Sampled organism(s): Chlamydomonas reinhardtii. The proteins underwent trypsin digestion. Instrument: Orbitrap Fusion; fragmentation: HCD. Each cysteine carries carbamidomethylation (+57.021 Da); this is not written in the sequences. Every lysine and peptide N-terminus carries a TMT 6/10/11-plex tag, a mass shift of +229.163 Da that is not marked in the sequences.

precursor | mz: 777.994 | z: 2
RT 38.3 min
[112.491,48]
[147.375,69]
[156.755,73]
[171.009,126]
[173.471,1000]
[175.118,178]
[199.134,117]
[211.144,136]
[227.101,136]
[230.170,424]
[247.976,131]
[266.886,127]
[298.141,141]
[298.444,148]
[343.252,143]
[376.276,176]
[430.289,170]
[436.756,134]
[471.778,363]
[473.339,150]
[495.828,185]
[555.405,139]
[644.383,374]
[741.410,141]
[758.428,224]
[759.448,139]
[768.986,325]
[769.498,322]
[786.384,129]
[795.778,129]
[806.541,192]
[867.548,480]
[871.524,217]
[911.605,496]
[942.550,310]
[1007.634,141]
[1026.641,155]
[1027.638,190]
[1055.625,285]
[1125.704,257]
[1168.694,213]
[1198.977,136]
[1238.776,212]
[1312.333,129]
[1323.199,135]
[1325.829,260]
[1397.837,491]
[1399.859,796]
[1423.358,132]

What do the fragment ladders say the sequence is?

Charge 2+ and m/z 777.994 put the neutral mass of the precursor at 1553.973 Da.

From a start of water plus a proton (19.018), the y ions read from the C-terminal end:
y1 175.118: +156.100 = R
y(n) 911.605: +736.487 = an unresolved gap
y(n) 1026.641: +115.036 = D
y(n) 1125.704: +99.063 = V
y(n) 1238.776: +113.072 = L/I
Step from the final y ion to the whole peptide (MH+): 316.20 = S with the terminal +229.16

The b ladder begins at 1.007 (a proton) and is read from the N-terminus:
b2 430.289: +429.282 = perhaps L/I + S, or T + V, after taking off the terminal +229.16 (order unknown)
b4 644.383: +214.094 = perhaps D + V (order unknown)
b5 758.428: +114.045 = N
b6 871.524: +113.096 = L/I
b7 942.550: +71.026 = A
b8 1055.625: +113.075 = L/I
b9 1168.694: +113.069 = L/I
Taking water and the last b ion from MH+ leaves 368.28 = an unresolved gap

The complement of y 175.118 lies 212.18 from b 1168.694: an unresolved gap

Reading, N- to C-terminus: SLVDNLALL{212.18}R (unresolved stretches are given as masses). L stands for leucine or isoleucine, which have the same mass.

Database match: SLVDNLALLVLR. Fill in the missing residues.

- VL: calculated 212.152, observed 212.18
The whole peptide comes to 1553.971 Da, against 1553.973 measured.

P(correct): 99%
Ions assigned:
* 175.118 = y1
* 230.170 = intact tag
* 430.289 = b2
* 644.383 = b4
* 741.410 = b5-NH3
* 758.428 = b5
* 768.986 = p-H2O^2
* 871.524 = b6
* 911.605 = y8
* 942.550 = b7
* 1026.641 = y9
* 1027.638 = a8
* 1055.625 = b8
* 1125.704 = y10
* 1168.694 = b9
* 1238.776 = y11